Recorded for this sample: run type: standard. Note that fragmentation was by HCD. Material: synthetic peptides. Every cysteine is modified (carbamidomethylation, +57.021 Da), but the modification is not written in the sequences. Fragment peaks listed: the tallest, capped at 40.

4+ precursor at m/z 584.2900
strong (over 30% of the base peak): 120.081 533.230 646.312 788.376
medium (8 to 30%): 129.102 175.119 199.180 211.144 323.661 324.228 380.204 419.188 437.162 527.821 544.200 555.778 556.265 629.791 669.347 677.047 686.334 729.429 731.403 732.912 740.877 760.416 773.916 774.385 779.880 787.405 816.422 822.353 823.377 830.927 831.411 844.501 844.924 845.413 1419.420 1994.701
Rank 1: DPHLTQMKCFLFGLLNEDR
Certainty: high
Also possible: -
Chemical formula: C103H160N28O30S2
Precursor mass error: +0.5 ppm
Intensity explained: 53%
Cleavages seen: 9 of 18
Neutral mass: 2333.131 Da
Assigned peaks: 120.081 [Imm-F], 175.119 [y1], 323.661 [y5^2], 380.204 [y6^2], 419.188 [y3], 533.230 [y4], 629.791 [b10^2], 646.312 [y5], 686.334 [b11^2], 788.376 [b13^2], 816.422 [y7], 823.377 [b7], 844.924 [b14^2]